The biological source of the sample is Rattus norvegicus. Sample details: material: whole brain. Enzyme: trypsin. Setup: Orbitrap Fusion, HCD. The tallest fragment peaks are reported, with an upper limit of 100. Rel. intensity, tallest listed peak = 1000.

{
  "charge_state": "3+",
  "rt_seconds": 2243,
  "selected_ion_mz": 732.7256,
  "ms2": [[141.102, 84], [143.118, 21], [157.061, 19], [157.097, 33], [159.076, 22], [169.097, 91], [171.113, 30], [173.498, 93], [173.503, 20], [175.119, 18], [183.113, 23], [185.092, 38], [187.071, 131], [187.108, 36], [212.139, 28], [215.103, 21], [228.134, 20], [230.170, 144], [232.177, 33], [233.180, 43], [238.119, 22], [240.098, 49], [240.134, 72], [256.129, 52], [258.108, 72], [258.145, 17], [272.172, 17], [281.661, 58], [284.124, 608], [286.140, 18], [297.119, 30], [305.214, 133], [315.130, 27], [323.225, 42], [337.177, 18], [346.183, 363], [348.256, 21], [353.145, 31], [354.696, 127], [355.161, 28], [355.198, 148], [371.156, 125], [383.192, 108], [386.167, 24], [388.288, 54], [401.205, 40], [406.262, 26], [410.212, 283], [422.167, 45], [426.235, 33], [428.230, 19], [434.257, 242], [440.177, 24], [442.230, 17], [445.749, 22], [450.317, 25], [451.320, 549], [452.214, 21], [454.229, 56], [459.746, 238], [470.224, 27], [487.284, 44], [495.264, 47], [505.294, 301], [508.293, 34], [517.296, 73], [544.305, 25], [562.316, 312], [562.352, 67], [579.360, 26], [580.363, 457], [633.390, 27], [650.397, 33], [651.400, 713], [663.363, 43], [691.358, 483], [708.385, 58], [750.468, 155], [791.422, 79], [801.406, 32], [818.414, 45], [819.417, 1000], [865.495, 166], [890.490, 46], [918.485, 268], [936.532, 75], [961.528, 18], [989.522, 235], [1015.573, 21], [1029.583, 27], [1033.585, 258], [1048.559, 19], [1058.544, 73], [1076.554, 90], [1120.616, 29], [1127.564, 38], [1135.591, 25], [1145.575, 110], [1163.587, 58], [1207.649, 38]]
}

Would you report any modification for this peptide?
The answer is yes: a TMTpro tag on the N-terminus and a TMTpro tag on K16.

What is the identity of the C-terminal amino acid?
Lysine, i.e. K.

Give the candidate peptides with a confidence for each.
(tmtpro)-EAGEQVASSPADVAEK(tmtpro), 99%

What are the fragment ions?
{"y1": 451.320, "y2": 580.363, "y3": 651.400, "y4": 750.468, "y5": 865.495, "y6": 936.532, "y7": 1033.585, "y7^2": 517.296, "y8": 1120.616, "y9": 1207.649, "b1": 434.257, "b2": 505.294, "b3": 562.316, "b4": 691.358, "b5": 819.417, "b6": 918.485, "b7": 989.522, "b8": 1076.554, "b9": 1163.587, "y2-H2O": 562.352, "y3-H2O": 633.390, "y7-H2O": 1015.573, "y7-H2O^2": 508.293, "b2-H2O": 487.284, "b3-H2O": 544.305, "b5-H2O": 801.406, "b8-H2O": 1058.544, "b9-H2O": 1145.575, "a1": 406.262, "a4": 663.363, "a5": 791.422, "a6": 890.490, "a7": 961.528, "a8": 1048.559, "a9": 1135.591, "int(PA-CO)": 141.102, "int(VA-CO)": 143.118, "int(SP-CO)": 157.097, "int(AS)": 159.076, "int(PA)": 169.097, "int(VA)": 171.113, "int(SP)": 185.092, "int(GE)": 187.071, "int(DV-CO)": 187.108, "int(DV)": 215.103, "int(QV)": 228.134, "int(SPA-H2O)": 238.119, "int(EQ-H2O)": 240.098, "int(VAS-H2O)": 240.134, "int(SPA)": 256.129, "int(EQ)": 258.108, "int(VAS)": 258.145, "int(PAD)": 284.124, "int(ADV)": 286.140, "int(GEQ-H2O)": 297.119, "int(GEQ)": 315.130, "int(SPAD)": 371.156, "int(PADV)": 383.192, "int(AGEQ)": 386.167, "int(PADVA)": 454.229, "cleaved tag": 305.214}